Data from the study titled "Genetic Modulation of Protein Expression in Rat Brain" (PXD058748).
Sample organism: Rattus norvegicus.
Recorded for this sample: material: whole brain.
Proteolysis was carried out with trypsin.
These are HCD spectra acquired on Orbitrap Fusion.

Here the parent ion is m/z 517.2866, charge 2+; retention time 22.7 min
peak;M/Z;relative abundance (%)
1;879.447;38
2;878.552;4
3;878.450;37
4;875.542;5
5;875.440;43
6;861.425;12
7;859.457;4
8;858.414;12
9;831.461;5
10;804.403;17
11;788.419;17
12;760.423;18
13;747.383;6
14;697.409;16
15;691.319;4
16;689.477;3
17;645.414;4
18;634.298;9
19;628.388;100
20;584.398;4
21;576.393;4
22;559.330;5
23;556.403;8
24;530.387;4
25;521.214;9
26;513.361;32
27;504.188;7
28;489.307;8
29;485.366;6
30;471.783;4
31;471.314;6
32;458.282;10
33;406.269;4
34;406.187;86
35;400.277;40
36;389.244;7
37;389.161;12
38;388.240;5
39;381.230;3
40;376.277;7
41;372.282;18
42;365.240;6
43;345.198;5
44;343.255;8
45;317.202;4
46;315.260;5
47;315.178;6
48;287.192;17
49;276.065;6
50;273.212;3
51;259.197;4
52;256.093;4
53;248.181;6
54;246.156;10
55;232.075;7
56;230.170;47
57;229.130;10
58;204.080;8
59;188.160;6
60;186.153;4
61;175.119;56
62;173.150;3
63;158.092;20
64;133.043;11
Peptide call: [TMT6plex]-GLLDC[Carbamidomethyl]AR
Assignment confidence: 99%
Calculated mass: 1032.5589 Da; Precursor error: -0.2 ppm; Share of listed intensity explained: 63%; Observed mass: 1032.559 Da; Residues the ladder does not order: none
Ions assigned: 133.04 Imm-C(cam), 158.09 y1-NH3, 175.12 y1, 204.08 internal C[Carbamidomethyl]A-CO, 229.13 y2-NH3, 230.17 cleaved tag, 232.08 internal C[Carbamidomethyl]A, 246.16 y2, 259.20 a1, 276.07 internal DC[Carbamidomethyl], 287.19 b1, 372.28 a2, 389.16 y3-NH3, 400.28 b2, 406.19 y3, 485.37 a3, 504.19 y4-NH3, 513.36 b3, 521.21 y4, 628.39 b4, 634.30 y5, 747.38 y6, 760.42 a5, 788.42 b5, 831.46 a6, 859.46 b6